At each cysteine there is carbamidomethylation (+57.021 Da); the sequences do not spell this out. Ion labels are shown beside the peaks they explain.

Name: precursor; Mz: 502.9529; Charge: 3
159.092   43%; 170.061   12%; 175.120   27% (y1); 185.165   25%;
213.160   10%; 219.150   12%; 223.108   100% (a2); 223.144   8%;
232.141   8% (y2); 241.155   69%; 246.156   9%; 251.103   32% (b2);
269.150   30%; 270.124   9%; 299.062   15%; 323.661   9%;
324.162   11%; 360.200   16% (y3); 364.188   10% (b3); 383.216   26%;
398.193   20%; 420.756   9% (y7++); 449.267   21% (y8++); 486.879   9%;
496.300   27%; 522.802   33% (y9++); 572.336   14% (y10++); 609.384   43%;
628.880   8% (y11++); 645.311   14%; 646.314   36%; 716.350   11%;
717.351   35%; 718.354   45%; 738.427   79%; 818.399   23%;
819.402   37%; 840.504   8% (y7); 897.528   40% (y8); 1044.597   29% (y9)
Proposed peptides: {"SYIVFGE(-h2o)LKKQGR": 0.80}
Observed mass: 1505.837 Da

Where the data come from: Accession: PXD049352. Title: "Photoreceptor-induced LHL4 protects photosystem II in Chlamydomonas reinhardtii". In terms of species, the sample is from Chlamydomonas reinhardtii. Cleavage enzyme: trypsin. For these measurements the instrument was Orbitrap Exploris 480.